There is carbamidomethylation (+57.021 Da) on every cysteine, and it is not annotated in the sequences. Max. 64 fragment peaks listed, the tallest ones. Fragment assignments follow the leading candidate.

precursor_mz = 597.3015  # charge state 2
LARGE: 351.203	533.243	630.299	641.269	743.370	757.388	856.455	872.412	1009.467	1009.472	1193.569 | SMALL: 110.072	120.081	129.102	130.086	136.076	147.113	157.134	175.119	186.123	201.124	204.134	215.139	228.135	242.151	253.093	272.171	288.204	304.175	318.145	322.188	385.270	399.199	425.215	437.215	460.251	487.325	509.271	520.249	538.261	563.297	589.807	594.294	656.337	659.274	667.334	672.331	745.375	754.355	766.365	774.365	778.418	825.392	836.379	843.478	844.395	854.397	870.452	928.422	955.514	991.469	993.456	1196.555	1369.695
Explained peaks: y1 147.113, y2 204.134, y3 351.203, y5 509.271, y6 656.337, y7 757.388, y8 872.412, y9 1009.472, b3 322.188, b4 437.215, b5 538.261, y1-H2O 129.102, y1-NH3 130.086, y2-H2O 186.123, y8-H2O 854.397, y9-H2O 991.469, b3-H2O 304.175, b5-H2O 520.249, b7-H2O 754.355, b8-H2O 825.392, a2 157.134, int. HD 253.093, Imm-H 110.072, Imm-F 120.081
Suggested sequence: ALHDTFSAFGK - secure, 99%
Modified residues: none
Precursor error: +0.6 ppm
Observed mass: 1192.588 Da
Residues the ladder does not order: A1-L2, S7-A8

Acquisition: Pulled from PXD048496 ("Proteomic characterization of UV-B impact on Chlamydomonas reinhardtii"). Organism(s): Chlamydomonas reinhardtii. The peptides come from proteins digested with trypsin. The experiment used Q Exactive HF as its mass spectrometer.